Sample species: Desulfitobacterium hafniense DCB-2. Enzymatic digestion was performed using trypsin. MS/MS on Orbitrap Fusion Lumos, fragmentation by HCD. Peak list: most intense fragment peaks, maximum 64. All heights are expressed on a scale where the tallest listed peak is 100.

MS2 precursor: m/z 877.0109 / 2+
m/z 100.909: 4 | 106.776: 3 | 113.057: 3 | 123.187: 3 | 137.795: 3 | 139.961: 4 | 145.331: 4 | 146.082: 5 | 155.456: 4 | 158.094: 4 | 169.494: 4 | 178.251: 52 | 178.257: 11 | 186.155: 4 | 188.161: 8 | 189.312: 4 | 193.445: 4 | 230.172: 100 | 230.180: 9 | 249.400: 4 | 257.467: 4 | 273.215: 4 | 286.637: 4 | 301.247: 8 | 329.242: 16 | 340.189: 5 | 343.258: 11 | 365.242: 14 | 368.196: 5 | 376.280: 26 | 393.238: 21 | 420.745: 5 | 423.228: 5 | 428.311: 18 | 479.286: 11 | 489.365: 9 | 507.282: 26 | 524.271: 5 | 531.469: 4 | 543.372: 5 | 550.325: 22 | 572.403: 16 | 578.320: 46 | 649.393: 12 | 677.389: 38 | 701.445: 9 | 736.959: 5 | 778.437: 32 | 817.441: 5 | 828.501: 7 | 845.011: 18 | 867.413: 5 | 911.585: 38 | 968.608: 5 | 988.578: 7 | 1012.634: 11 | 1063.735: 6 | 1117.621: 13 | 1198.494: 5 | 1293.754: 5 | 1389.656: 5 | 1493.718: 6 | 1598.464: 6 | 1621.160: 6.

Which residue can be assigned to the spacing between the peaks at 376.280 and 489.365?
The distance between the peaks is 113.085, which fits the residue mass of leucine or isoleucine (L/I), 113.084.

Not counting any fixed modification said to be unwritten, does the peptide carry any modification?
Yes, as follows: a TMT 6/10/11-plex tag on the N-terminus, oxidation on M9 and a TMT 6/10/11-plex tag on K11.

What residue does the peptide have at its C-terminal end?
It is lysine (K).

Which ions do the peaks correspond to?
376.280 (y1+ +K(tmt)) | 489.365 (y2+ +I) | 393.238 (b1+ +(tmt)-Y) | 507.282 (b2+ +N) | 578.320 (b3+ +A) | 677.389 (b4+ +V) | 778.437 (b5+ +T) | 988.578 (b7+ +PL) | 1117.621 (b8+ +E) | 572.403 (y3-CH4SO+) | 701.445 (y4-CH4SO+) | 911.585 (y6-CH4SO+) | 1012.634 (y7-CH4SO+) | 365.242 (a1+) | 479.286 (a2+) | 550.325 (a3+) | 649.393 (a4+) | 845.011 (p-CH4SO++) | 340.189 (int PLE) | 230.172 (intact tag)

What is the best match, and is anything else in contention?
(tmt)-YNAVTPLEM(ox)IK(tmt) (prob. 0.99)

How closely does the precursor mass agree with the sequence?
The theoretical value, m/z 877.0021, yields a relative error of +10.0 ppm.